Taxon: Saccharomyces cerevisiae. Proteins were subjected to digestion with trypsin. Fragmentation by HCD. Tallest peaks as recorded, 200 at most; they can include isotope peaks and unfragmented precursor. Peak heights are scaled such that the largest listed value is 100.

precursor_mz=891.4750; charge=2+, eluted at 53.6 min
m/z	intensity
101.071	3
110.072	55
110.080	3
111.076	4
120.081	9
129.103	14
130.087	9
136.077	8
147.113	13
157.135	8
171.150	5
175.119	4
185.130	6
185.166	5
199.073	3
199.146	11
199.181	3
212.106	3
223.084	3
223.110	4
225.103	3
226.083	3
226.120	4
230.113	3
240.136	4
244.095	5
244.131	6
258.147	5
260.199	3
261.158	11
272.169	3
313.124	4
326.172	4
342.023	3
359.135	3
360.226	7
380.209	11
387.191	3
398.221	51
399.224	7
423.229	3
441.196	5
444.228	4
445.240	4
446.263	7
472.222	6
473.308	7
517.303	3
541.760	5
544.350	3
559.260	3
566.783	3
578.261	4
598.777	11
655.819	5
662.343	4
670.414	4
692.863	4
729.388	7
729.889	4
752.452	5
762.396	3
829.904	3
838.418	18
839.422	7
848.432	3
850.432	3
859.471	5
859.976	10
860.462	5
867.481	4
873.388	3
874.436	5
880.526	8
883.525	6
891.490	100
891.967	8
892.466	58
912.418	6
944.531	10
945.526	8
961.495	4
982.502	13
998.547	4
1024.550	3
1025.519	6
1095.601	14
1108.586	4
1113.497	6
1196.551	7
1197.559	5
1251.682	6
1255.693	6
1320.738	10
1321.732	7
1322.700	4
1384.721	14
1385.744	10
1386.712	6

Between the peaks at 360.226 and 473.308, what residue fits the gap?
The peaks are 113.082 apart, matching leucine or isoleucine (L/I) with residue mass 113.084.

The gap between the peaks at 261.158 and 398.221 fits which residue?
It works out to 137.063, which fits histidine (H) (residue mass 137.059).

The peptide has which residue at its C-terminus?
The residue is lysine (K).

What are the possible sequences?
1. LFHPDLDPM(+15.99)NIIVNK, very strong

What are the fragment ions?
110.072: immonium H | 398.221: b3 | 838.418: b7 | 1384.721: y12 | 129.103: y1-H2O | 147.113: y1 | 261.158: b2 | 598.777: b10²⁺ | 380.209: b3-H2O | 944.531: y8 | 859.976: prec-CH4SO²⁺ isotope | 120.081: immonium F | 130.087: y1-NH3 | 945.526: y8 isotope | 880.526: y8-CH4SO | 360.226: y3 | 1196.551: b10 | 399.224: b3 isotope | 839.422: b7 isotope | 473.308: y4 | 244.131: y2-NH3 | 472.222: int. PM(+15.99)NI | 859.471: prec-CH4SO²⁺ | 1197.559: b10 isotope | 541.760: b9²⁺ | 326.172: int. PDL | 692.863: y12²⁺ | 111.076: immonium H isotope

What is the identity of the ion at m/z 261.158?
m/z 261.158 is b2: the first 2 residues (LF), charge 1+.

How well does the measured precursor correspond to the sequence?
We calculate m/z 891.4664, so the error is +9.7 ppm.

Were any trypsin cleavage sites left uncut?
None present.

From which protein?
Altered inheritance of mitochondria protein 9, mitochondrial (AIM9, P40053), residues 413 to 427.